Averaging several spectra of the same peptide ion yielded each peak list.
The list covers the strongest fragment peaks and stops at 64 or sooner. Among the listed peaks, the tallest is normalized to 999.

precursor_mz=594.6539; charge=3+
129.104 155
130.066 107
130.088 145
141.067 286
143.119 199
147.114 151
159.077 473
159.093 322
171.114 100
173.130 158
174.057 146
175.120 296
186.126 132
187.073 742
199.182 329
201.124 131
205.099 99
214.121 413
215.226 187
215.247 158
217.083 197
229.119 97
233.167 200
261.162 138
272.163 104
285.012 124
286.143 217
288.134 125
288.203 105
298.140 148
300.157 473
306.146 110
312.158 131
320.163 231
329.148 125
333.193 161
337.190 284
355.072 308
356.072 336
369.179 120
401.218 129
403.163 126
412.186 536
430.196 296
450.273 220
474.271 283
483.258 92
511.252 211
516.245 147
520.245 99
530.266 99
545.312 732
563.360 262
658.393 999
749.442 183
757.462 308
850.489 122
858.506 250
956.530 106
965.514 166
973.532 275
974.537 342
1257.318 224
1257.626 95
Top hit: GELLFGTVDTWLIW(kyn)K, 0.99
Formula: C86H128N18O23 | Calculated mass: 1780.9400 Da | Matched intensity: 32% | Bonds covered: 9 of 14 | Protein: Glycerol kinase (glpK, P0A6F3) | Protein positions: 159-173 | Species: Escherichia coli | Order not shown by the fragments: G1-E2, L4-V8
Matched peaks:
- y1-H2O, 129.104
- y1-NH3, 130.088
- y1, 147.114
- a2, 159.077
- immonium W, 159.093
- b2, 187.073
- a3, 272.163
- int FGT-H2O, 288.134
- b3, 300.157
- int FGT, 306.146
- y2-NH3, 320.163
- y2, 337.190
- int TWL, 401.218
- int DTW, 403.163
- y3, 450.273
- y7++, 483.258
- int DTWL, 516.245
- y4, 563.360
- y5, 749.442
- y6, 850.489
- y7, 965.514

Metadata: In terms of species, the sample is from Escherichia coli. Peptide fragmentation: HCD.